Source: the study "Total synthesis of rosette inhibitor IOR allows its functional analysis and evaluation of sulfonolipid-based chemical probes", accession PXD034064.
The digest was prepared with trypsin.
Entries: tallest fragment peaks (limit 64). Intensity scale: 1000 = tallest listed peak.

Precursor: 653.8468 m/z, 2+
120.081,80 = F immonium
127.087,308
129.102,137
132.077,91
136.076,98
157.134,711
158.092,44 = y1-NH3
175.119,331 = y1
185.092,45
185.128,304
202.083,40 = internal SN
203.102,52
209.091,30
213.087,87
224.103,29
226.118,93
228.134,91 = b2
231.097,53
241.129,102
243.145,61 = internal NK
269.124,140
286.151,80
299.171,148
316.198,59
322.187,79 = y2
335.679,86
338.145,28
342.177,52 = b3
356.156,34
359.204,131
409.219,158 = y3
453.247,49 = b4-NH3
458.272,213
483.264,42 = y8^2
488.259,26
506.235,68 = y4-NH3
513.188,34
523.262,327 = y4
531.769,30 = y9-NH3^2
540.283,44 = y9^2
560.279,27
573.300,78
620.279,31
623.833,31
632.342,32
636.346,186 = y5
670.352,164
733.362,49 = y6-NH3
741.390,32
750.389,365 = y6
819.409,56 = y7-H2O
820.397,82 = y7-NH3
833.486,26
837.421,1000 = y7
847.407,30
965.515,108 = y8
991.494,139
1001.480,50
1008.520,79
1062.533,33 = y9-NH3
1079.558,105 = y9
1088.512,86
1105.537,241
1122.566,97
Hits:
* (+43.01)-ALNKSNLNSFR: possible
* ALNK(+43.01)SNLNSFR: unlikely
From protein: L-plastin (PTSG_00515, F2TWP3)